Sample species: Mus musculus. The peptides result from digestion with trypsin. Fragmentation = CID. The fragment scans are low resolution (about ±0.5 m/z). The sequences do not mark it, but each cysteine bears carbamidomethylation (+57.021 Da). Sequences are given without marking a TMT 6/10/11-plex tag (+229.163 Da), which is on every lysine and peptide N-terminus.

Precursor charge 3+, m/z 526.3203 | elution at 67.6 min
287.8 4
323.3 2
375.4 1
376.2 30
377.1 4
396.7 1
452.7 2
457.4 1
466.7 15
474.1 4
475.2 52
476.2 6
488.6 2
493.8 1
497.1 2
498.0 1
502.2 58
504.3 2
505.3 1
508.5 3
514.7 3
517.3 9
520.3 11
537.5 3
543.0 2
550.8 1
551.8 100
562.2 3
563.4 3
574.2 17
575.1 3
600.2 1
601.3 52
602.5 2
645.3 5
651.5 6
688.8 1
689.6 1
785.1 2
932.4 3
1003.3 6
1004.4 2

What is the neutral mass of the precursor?
1575.939 Da, which is the difference m/z − 1.00728 multiplied by 3.

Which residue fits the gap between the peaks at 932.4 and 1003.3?
The gap equals 70.9 and corresponds to alanine (A), which has a residue mass of 71.0.

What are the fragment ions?
376.2 y1 +K, 475.2 y2 +V, 574.2 y3 +V, 287.8 y3^2, 645.3 y4 +A, 323.3 y4^2, 932.4 b7, 466.7 b7^2, 1003.3 b8 +A, 502.2 b8^2, 551.8 b9^2 +V, 601.3 b10^2 +V, 520.3 prec-H2O^3, 377.1 y1 M+1, 476.2 y2 M+1, 575.1 y3 M+1, 1004.4 b8 M+1

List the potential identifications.
VIGDGNFAVVK [99%]

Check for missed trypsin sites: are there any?
None present.

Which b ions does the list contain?
b7, b8, b9 and b10.

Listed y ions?
y1, y2, y3 and y4.